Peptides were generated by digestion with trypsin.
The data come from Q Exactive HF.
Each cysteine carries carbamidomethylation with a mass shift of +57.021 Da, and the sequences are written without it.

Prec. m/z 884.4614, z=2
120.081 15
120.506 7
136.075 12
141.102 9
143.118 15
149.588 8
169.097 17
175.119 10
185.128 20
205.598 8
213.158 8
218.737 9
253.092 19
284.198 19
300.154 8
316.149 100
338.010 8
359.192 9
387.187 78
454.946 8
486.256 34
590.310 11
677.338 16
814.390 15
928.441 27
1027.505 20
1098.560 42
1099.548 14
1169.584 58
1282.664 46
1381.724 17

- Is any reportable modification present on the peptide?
  No modifications to list.

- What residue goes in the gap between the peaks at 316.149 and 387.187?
  gap=71.038; residue=alanine (A); residue mass=71.037

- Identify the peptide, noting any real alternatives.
  SDLAVIAAVNHSGVAMGR
Reliability: 99%

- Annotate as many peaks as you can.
  y1 at 175.119 | internal LA at 185.128 | internal VI at 213.158 | internal LAV at 284.198 | internal DLA at 300.154 | b3 at 316.149 | a4 at 359.192 | b4 at 387.187 | b5 at 486.256 | y6 at 590.310 | y7 at 677.338 | y8 at 814.390 | y9 at 928.441 | y10 at 1027.505 | y11 at 1098.560 | y12 at 1169.584 | y13 at 1282.664 | y14 at 1381.724

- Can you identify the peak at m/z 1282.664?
  The peak at m/z 1282.664 is the ion y13, which here means the last 13 residues (IAAVNHSGVAMGR), charge 1+.

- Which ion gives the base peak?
  mz=316.149; ion=b3; description=the first 3 residues (SDL), charge 1+

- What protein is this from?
  D-serine deaminase activator (LysR-family transcriptional regulator) (dsdC, B4EUC2, Proteus mirabilis), residues 241 to 258.